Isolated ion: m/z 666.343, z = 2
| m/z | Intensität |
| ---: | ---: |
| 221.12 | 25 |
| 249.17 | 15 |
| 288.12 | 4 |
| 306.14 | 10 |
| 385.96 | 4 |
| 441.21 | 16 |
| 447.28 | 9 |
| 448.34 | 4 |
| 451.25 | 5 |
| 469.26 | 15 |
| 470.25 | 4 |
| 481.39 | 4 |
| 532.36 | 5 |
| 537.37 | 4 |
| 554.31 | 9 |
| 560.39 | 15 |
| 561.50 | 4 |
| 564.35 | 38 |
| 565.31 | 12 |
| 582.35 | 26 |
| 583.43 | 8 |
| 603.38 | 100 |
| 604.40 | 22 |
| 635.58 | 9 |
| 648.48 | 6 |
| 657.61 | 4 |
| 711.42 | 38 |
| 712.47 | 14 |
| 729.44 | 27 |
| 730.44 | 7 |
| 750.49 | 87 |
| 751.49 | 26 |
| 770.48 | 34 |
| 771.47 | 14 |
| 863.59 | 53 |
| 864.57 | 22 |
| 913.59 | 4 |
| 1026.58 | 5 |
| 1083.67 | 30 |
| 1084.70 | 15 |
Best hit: TFGYLFPSMLR [99%]
Mods: none
Formula: C64H94N14O15S
Share of listed intensity explained: 84%
Protein: ATP-dependent RNA helicase (Tb10.6k15.3650, Q38AQ5)
Protein's organism: Trypanosoma brucei
Observed mass: 1330.671 Da
Residues whose order the peaks leave open: T1-F2, P7-S8, M9-R11
Annotated peaks:
- 221.12: a2
- 249.17: b2
- 306.14: b3
- 441.21: a4
- 451.25: b4-H2O
- 469.26: b4
- 470.25: b4 M+1
- 554.31: a5
- 564.35: b5-H2O
- 565.31: b5-H2O M+1
- 582.35: b5
- 583.43: b5 M+1
- 603.38: y5
- 604.40: y5 M+1
- 657.61: p-H2O^2+
- 711.42: b6-H2O
- 712.47: b6-H2O M+1
- 729.44: b6
- 730.44: b6 M+1
- 750.49: y6
- 751.49: y6 M+1
- 863.59: y7
- 864.57: y7 M+1
- 913.59: b8
- 1083.67: y9
- 1084.70: y9 M+1

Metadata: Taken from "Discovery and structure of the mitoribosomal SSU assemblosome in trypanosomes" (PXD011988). The material is from Trypanosoma brucei brucei TREU927. Experimental condition: strain: TREU927; material: affinity-purified mitoribosomal small subunit assembly intermediate. Protease used: trypsin. Mass spectrometer used: LTQ Orbitrap Elite. Expect fragment mass errors of up to 0.5 m/z.